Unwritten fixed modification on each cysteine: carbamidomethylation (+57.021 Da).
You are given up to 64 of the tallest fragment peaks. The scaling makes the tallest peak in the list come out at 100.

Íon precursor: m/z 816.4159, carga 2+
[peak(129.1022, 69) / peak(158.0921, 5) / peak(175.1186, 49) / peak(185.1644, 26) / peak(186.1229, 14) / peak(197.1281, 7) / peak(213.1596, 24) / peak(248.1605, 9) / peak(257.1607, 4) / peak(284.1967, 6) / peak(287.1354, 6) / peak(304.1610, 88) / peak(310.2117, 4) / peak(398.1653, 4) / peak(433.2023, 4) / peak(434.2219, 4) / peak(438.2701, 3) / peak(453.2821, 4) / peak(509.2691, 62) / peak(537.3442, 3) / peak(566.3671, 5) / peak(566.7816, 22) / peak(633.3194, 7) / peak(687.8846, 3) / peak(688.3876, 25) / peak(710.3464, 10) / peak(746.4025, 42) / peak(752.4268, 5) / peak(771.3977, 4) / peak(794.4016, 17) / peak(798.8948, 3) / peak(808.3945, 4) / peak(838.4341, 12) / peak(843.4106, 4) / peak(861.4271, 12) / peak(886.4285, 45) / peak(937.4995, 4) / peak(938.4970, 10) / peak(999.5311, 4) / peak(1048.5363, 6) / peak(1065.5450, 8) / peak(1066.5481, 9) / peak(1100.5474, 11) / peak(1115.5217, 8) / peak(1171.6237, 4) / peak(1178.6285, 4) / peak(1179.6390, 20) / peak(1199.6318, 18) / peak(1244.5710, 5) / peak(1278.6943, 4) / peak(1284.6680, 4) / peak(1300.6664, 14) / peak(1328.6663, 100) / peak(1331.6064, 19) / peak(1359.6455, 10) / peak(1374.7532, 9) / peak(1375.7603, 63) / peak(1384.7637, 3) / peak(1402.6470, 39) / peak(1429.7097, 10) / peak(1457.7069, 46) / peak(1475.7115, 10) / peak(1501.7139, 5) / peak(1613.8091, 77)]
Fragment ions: 175.1186 is y1 +R; 304.1610 is y2 +E; 433.2023 is y3 +E; 633.3194 is y5 +TV; 746.4025 is y6 +L; 861.4271 is y7 +D; 509.2691 is y8++ +R; 566.7816 is y9++ +D; 213.1596 is b2 +IV; 284.1967 is b3 +A; 771.3977 is b7; 886.4285 is b8 +D; 1100.5474 is b10 +LT; 1199.6318 is b11 +V; 1328.6663 is b12 +E; 1457.7069 is b13 +E; 158.0921 is y1-NH3; 287.1354 is y2-NH3; 843.4106 is y7-H2O; 1115.5217 is y9-NH3; 1244.5710 is y10-NH3; 1331.6064 is y11-NH3; 1402.6470 is y12-NH3; 1501.7139 is y13-NH3; 185.1644 is a2; 1171.6237 is a11; 1300.6664 is a12; 1429.7097 is a13
Best match: IVASEDRDLTVEER (prob. 99%)
Modifications: none
Molecular formula: C67H114N20O27
Share of listed intensity explained: 60%
Bond coverage: 11 of 13
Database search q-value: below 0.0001
Residues whose order the peaks leave open: I1-V2, S4-E5
Likely also present: AGKPVIQVEFKGETK/2 at m/z 815.96, with 248.1605 is y2; 257.1607 is b3; 434.2219 is y4; 453.2821 is b5; 566.3671 is b6; 838.4341 is y7; 937.4995 is y8; 1374.7532 is y12

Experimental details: Organism(s): Sordaria macrospora. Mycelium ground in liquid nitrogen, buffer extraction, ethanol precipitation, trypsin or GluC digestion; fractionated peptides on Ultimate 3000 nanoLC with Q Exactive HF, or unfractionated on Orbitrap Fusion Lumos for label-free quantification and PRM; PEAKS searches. Digestion of the proteins employed trypsin.